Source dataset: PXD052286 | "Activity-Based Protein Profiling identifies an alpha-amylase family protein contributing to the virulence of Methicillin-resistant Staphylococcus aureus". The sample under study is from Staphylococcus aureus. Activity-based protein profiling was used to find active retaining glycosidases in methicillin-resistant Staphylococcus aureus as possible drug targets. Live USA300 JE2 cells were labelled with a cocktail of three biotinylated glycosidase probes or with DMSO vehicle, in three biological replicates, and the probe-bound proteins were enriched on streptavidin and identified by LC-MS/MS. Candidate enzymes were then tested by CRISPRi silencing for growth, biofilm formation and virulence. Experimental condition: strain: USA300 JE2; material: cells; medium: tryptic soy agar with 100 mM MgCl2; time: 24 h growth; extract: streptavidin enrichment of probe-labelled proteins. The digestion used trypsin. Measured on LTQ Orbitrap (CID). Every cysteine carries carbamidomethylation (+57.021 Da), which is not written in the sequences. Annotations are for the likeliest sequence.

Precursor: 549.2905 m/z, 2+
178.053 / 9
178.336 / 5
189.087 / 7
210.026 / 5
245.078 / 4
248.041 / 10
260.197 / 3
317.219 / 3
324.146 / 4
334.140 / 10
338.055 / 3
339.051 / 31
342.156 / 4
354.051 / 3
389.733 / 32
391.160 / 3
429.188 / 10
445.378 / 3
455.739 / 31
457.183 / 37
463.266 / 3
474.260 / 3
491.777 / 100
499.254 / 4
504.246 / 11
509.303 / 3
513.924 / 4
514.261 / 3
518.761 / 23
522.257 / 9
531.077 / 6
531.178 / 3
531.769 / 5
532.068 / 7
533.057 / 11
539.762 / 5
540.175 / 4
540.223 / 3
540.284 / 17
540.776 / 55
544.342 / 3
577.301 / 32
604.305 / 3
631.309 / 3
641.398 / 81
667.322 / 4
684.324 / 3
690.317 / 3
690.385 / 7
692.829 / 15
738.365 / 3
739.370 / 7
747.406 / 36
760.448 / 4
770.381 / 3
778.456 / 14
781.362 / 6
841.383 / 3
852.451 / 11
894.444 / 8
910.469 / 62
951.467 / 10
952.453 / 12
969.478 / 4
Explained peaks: [(491.777, "y9++"), (641.398, "y6"), (540.776, "prec-NH3++"), (457.183, "b4"), (389.733, "y7++"), (540.284, "prec-H2O++"), (778.456, "y7"), (951.467, "b9"), (429.188, "a4"), (894.444, "b8"), (781.362, "b7"), (342.156, "internal-GFH"), (667.322, "b6"), (463.266, "y8++"), (544.342, "y5"), (317.219, "y3")]
Candidate: DGFHPINIGK
P(correct): 99%
Chemical formula: C50H76N14O14 | Calculated mass: 1096.5665 Da | Mass error: -0.1 ppm | Intensity explained: 46% | Cleavages seen: 9 of 9 | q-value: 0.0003 | Taxon: Staphylococcus aureus | Peptide ends: one end was not made by the enzyme | Residues whose order the peaks leave open: none